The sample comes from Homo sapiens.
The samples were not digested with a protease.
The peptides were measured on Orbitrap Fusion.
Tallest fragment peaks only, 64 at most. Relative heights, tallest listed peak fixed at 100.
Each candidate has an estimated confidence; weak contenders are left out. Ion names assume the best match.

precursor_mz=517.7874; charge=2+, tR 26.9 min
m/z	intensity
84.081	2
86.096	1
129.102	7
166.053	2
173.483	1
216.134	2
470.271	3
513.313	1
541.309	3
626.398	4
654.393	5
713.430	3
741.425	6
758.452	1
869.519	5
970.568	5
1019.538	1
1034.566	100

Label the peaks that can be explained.
ion	m/z
y1	166.053
b4	470.271
b5	541.309
b6	654.393
b7	741.425
b8	869.519
a5	513.313
a6	626.398
a7	713.430
prec	1034.566
immonium K-NH3	84.081
immonium L/I	86.096

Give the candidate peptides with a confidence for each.
RIAEALSKM[+15.9949] (0.99)

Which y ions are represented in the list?
y1.